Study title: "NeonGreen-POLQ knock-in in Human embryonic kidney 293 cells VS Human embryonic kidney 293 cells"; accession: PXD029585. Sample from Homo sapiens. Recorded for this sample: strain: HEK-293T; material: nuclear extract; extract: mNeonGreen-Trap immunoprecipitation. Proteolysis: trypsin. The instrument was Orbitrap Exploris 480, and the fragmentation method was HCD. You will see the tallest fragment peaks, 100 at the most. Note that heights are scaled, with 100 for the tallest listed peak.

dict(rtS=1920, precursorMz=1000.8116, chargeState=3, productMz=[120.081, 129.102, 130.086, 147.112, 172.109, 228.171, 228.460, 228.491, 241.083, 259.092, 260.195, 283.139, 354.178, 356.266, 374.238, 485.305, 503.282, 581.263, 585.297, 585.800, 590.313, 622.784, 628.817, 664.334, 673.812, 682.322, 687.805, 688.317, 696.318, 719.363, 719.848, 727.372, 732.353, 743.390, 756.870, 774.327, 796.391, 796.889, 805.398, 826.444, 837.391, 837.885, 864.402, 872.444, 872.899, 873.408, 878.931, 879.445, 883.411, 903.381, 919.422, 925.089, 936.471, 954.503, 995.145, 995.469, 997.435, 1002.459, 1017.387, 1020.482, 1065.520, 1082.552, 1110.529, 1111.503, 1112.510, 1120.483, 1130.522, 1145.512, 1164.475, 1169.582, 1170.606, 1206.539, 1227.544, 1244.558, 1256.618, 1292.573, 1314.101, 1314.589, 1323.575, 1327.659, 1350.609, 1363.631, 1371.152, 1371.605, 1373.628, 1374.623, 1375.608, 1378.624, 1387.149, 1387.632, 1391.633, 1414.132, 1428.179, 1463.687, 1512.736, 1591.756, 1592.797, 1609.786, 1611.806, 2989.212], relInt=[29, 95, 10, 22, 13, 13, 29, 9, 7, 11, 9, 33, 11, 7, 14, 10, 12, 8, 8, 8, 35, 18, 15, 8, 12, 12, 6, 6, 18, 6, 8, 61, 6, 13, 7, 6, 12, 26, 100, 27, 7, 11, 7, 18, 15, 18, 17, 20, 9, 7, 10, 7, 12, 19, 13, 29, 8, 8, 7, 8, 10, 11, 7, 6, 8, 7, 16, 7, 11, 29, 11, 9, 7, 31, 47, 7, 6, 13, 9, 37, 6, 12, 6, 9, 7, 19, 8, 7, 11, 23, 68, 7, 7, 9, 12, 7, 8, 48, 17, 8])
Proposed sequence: VKKEEEEEENFPGQASSQQVHSENIK
Assignment confidence: near certain
Mods: none
Molecular formula: C126H198N36O49
Share of listed intensity explained: 72%
Cleavages seen: 21 of 25
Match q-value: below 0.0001
Protein match: Zinc finger protein 35 (ZNF35, P13682)
Organism: Homo sapiens
Observed mass: 2999.413 Da
Residues the ladder does not order: V1-K2, G13-Q14
Peak annotations: 805.398 [y15++], 129.102 [y1-H2O+], 1391.633 [b11+], 727.372 [y6+], 1609.786 [y15+], 1256.618 [y11+], 1327.659 [y12+], 590.313 [y5+], 283.139 [int. PGQ], 1244.558 [b10+], 1169.582 [y10+], 120.081 [imm(F)], 826.444 [y7+], 796.889 [y15-NH3++], 147.112 [y1+], 1374.623 [b11-NH3+], 954.503 [y8+], 873.408 [b15++ isotope], 622.784 [b10++], 696.318 [b11++], 872.444 [b7+], 878.931 [y16++], 1130.522 [b9+], 628.817 [y11++], 872.899 [b15++], 374.238 [y3+], 743.390 [b6+], 995.145 [parent-NH3+++], 228.171 [b2+], 503.282 [y4+], 1512.736 [y14+], 796.391 [y15-H2O++], 1363.631 [a11+], 354.178 [int. PGQA], 1082.552 [y9+], 259.092 [int. EE], 130.086 [y1-NH3+], 485.305 [b4+], 1065.520 [y9-NH3+], 260.195 [y2+], 664.334 [y12++], 585.800 [y10++ isotope], 585.297 [y10++], 719.848 [y13-NH3++], 1112.510 [b9-H2O+], 241.083 [int. EE-H2O], 1227.544 [b10-NH3+], 356.266 [b3+], 837.391 [b14++], 925.089 [y24+++], 1373.628 [b11-H2O+], 756.870 [y14++], 864.402 [b15-NH3++], 1378.624 [y24-NH3++], 719.363 [y13-H2O++], 687.805 [b11-NH3++], 1314.101 [b23++]